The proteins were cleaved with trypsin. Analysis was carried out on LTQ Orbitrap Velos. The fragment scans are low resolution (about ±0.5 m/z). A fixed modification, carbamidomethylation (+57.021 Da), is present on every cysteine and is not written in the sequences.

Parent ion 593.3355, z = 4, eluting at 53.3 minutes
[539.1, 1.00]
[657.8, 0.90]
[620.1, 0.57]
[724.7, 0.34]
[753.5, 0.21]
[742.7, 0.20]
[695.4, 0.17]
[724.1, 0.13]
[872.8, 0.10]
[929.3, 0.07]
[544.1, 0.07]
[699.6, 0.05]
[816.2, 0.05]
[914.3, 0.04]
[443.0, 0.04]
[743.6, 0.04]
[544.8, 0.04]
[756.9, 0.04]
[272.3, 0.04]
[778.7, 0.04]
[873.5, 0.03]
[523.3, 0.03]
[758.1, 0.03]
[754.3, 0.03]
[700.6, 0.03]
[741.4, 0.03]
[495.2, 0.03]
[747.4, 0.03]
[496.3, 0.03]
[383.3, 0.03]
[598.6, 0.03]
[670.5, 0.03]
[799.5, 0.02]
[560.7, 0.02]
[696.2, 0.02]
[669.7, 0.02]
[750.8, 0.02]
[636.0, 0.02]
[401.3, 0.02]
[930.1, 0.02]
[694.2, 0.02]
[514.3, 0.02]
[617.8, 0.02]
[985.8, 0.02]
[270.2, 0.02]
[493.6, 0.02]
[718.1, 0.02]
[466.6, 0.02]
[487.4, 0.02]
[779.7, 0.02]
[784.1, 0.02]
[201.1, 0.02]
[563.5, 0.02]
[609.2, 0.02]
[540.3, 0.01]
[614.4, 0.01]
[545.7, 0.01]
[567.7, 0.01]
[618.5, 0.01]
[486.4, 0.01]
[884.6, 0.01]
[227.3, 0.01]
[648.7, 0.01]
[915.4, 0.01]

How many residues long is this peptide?
20 residues in total.

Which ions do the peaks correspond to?
742.7 [y12++] | 816.2 [y13++] | 872.8 [y14++] | 929.3 [y15++] | 620.1 [y15+++] | 657.8 [y16+++] | 695.4 [y17+++] | 724.1 [y18+++] | 753.5 [y19+++] | 401.3 [b4] | 514.3 [b5]

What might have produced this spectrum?
LSSLIIIM[Oxidation]PHHVEPLERLEK
Estimated confidence: 99%
Runners-up: none found

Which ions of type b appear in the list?
b4 and b5.

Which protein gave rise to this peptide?
Serpin H1 (SERPINH1, Q2KJH6), residues 264 to 283.

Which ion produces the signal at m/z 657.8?
m/z 657.8 = y16+++; the last 16 residues (IIIMPHHVEPLERLEK), charge 3+.

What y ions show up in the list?
y12, y13, y14, y15, y16, y17, y18 and y19.